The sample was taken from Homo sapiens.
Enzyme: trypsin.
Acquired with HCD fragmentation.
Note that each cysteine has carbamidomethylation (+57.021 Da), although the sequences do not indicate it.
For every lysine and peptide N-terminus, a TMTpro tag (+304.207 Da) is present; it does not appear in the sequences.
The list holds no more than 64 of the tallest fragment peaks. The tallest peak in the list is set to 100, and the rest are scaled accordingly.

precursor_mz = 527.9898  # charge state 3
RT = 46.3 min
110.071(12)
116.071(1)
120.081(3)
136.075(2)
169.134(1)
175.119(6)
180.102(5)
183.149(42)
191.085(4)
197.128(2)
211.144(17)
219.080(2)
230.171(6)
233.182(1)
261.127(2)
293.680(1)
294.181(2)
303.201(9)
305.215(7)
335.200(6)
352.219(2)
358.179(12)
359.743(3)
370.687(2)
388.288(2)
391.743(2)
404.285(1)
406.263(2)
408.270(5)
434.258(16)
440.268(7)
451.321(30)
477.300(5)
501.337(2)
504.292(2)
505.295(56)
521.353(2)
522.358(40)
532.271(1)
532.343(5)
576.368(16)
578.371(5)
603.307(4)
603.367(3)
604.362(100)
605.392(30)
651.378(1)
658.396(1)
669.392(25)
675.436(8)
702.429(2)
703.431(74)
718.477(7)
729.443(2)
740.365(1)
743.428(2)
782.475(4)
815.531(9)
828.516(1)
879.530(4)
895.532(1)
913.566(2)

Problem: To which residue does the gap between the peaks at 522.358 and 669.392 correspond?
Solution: gap=147.034; residue=methionine (M) with oxidation; residue mass=147.035

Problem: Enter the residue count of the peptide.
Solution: Peptide length = 9 residues.

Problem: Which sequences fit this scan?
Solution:
1) EAVVPIM(ox)AK: 0.99

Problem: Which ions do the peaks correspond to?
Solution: 169.134: int VP-28 | 183.149: int PI-28 | 191.085: int M(ox)A-28 | 197.128: int VP | 211.144: int PI | 219.080: int M(ox)A | 261.127: int IM(ox) | 303.201: y3-64(2+) | 305.215: intact tag | 335.200: y3(2+) | 358.179: int PIM(ox) | 359.743: y4-64(2+) | 391.743: y4(2+) | 406.263: a1 | 408.270: y5-64(2+) | 434.258: b1 | 440.268: y5(2+) | 451.321: y1 | 477.300: a2 | 505.295: b2 | 522.358: y2 | 576.368: a3 | 604.362: b3 | 605.392: y3-64 | 651.378: y3-18 | 669.392: y3 | 675.436: a4 | 703.431: b4 | 718.477: y4-64 | 782.475: y4 | 815.531: y5-64 | 879.530: y5 | 913.566: b6

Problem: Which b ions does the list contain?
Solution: b1, b2, b3, b4 and b6.